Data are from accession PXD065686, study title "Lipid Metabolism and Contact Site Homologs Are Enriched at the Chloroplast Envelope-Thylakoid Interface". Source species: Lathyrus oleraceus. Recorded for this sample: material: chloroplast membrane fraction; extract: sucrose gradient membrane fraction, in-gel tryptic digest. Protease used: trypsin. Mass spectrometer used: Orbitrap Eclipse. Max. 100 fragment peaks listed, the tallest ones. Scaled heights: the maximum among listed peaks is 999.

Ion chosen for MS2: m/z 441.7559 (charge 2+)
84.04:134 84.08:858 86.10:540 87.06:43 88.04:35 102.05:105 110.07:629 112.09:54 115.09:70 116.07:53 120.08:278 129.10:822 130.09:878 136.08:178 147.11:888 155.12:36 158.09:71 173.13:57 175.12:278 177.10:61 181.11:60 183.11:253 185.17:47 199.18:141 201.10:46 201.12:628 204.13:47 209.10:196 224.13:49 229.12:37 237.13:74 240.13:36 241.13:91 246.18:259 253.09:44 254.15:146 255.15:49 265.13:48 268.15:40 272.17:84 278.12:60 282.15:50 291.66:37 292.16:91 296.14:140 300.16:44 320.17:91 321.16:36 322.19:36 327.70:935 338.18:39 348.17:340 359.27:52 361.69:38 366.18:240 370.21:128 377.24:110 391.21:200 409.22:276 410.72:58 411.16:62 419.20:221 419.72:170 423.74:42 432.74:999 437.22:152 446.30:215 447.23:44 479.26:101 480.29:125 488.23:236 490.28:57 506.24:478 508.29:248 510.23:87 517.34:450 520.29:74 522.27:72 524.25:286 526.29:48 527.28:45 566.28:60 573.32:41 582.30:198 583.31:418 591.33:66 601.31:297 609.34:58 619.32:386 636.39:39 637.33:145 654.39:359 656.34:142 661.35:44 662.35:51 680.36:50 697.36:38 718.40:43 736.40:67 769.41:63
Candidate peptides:
1. EVHASLVK (0.99)
Chemical formula: C39H67N11O12
Monoisotopic mass: 881.4971 Da
Precursor mass error: +0.2 ppm
Explained intensity: 61%
Cleavages seen: 7 of 7
Protein: Long chain acyl-CoA synthetase 9 (KIW84_061175, A0A9D5A3T3)
Peak labels:
147.11  y1
246.18  y2
359.27  y3
446.30  y4
517.34  y5
654.39  y6
327.70  y6++
377.24  y7++
229.12  b2
366.18  b3
437.22  b4
524.25  b5
637.33  b6
736.40  b7
129.10  y1-H2O
130.09  y1-NH3
636.39  y6-H2O
348.17  b3-H2O
419.20  b4-H2O
506.24  b5-H2O
619.32  b6-H2O
102.05  a1
201.12  a2
338.18  a3
409.22  a4
181.11  internal-HA-CO
209.10  internal-HA
237.13  internal-VH
278.12  internal-HAS-H2O
296.14  internal-HAS
84.04  Imm-E-H2O
84.08  Imm-K-NH3
86.10  Imm-L/I
110.07  Imm-H